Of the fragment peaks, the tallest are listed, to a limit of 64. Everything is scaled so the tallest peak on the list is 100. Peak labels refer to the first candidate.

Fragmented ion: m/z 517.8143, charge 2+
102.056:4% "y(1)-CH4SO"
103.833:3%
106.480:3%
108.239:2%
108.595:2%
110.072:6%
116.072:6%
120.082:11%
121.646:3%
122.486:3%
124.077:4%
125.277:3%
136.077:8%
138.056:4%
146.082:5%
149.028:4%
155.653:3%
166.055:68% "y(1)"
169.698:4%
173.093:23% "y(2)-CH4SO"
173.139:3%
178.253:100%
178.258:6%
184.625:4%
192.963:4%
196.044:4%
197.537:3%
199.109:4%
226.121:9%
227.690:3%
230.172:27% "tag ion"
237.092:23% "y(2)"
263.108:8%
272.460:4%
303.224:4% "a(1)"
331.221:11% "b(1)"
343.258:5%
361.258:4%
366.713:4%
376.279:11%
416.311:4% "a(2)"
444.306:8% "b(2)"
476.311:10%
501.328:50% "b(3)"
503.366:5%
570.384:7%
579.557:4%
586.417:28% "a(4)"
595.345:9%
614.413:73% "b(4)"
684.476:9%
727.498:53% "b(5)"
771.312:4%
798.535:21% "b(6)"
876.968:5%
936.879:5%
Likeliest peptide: (tmt)-TIGLLAAM(ox)
Confidence in the match: firm, 99%
Molecular formula: C43[13C]4H84N9[15N]O13S
Monoisotopic mass: 1033.6045 Da
Error: +9.3 ppm
Cleavages seen: 7 of 7
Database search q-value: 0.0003
Protein match: Endonuclease MutS2 (mutS2, B8G0M9)
Location: 345-352
Measured neutral mass: 1033.614 Da
Specificity: one end was not made by the enzyme

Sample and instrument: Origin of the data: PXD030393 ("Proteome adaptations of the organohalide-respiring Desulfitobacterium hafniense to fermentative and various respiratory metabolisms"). Origin (species): Desulfitobacterium hafniense DCB-2. The sample: strain: DCB-2; material: cells; extract: OFF-Gel peptide fraction; fraction: 04. Enzymatic digestion was performed using trypsin. MS instrument: Orbitrap Fusion Lumos | fragmentation: HCD.